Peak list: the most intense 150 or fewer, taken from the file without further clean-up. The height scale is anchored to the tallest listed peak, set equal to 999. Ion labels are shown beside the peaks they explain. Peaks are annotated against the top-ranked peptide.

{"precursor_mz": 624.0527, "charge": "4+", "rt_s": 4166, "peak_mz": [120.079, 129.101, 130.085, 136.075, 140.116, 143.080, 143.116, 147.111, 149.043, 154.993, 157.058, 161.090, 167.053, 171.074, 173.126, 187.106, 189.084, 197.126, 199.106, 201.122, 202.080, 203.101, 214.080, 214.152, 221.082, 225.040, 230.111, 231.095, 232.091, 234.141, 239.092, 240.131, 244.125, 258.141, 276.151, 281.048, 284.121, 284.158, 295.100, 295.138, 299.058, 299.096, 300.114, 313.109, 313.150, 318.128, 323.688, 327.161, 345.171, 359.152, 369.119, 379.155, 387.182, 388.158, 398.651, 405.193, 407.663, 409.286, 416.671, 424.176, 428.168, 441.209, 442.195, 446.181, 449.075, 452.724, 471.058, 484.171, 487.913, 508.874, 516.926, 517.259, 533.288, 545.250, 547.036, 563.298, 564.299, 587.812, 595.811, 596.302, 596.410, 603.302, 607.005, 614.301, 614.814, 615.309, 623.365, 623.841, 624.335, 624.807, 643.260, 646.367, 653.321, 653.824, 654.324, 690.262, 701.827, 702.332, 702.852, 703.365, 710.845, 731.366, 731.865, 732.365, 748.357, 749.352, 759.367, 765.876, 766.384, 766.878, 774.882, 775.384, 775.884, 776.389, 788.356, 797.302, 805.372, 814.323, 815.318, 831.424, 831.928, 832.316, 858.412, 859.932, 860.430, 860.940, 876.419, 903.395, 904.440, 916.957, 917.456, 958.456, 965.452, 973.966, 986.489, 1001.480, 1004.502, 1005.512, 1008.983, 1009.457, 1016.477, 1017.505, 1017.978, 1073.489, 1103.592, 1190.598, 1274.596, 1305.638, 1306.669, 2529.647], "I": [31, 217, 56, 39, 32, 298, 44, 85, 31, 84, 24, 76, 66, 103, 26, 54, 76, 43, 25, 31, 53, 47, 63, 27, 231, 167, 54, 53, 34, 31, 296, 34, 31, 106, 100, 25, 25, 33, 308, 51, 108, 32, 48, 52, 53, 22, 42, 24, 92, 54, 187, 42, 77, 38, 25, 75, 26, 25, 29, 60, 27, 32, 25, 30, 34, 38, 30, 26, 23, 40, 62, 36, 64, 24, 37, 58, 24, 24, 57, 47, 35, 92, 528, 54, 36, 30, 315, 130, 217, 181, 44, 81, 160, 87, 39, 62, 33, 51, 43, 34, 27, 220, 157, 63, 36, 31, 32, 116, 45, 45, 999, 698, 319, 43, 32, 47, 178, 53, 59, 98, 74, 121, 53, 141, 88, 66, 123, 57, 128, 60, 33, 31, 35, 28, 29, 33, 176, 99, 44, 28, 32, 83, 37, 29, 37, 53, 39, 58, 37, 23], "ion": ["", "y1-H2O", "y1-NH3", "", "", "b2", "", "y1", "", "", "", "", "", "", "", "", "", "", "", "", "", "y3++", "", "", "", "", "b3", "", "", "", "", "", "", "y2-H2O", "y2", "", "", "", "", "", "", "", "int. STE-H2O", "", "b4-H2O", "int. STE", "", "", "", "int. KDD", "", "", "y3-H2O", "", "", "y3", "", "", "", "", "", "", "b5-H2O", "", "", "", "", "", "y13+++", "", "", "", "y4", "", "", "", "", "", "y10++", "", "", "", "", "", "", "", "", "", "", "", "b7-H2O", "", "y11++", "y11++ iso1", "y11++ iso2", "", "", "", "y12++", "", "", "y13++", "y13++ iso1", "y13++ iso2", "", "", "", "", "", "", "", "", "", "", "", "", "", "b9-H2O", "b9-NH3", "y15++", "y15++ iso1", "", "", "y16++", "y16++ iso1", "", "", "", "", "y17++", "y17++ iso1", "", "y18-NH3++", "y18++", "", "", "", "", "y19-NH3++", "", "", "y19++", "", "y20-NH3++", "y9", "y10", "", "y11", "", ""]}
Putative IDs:
1. AASTESNNGVTGVDSIKDDVKEEK: 0.99
Calculated monoisotopic mass: 2492.1878 Da
Share of listed intensity explained: 26%
Bonds covered: 16 of 23
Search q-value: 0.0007
Neutral mass: 2492.182 Da

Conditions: Conditions of this sample: organism: Nicotiana benthamiana. Peptides were generated by digestion with trypsin. MS2 spectra: HCD, acquired on Orbitrap Exploris 480.